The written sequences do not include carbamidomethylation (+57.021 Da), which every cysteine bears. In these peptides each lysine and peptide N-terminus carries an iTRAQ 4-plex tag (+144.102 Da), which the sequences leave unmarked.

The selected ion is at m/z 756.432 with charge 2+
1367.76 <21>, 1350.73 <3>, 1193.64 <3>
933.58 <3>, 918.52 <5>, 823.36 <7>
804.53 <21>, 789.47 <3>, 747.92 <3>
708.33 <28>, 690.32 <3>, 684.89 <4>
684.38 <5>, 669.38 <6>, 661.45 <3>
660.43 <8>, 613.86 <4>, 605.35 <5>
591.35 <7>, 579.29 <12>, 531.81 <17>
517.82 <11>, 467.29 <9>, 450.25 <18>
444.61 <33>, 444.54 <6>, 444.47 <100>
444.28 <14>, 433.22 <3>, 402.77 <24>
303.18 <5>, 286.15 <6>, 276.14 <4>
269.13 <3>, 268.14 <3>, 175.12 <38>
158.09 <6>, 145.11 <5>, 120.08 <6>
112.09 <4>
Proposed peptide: KKDEEFQR, high, 99%
Modifications: only the fixed ones
Elemental formula: C58[13C]9H110N17[15N]3O19
Backbone bonds with an ion: 6 of 7
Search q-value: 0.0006
Taxon: Homo sapiens
Peak annotations: 175.12 [y1] | 708.33 [y5] | 804.53 [b3] | 450.25 [y3] | 531.81 [b5++] | 579.29 [y4] | 467.29 [b4++] | 823.36 [y6] | 669.38 [b7++] | 286.15 [y2-NH3] | 158.09 [y1-NH3] | 120.08 [imm F] | 145.11 [tag ion] | 605.35 [b6++] | 303.18 [y2] | 276.14 [internal-FQ] | 112.09 [imm R-NH3] | 933.58 [b4] | 690.32 [y5-H2O] | 433.22 [y3-NH3] | 747.92 [precursor-NH3++]

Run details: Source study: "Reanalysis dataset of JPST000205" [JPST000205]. Source species: Homo sapiens. Sample conditions: strain: HCT116; material: cells; health: colorectal cancer; itraq mix: metastatic clone (116, 117) vs non-metastatic parent clone (114, 115). enzyme=trypsin. Mass spectrometer: LTQ Orbitrap Velos.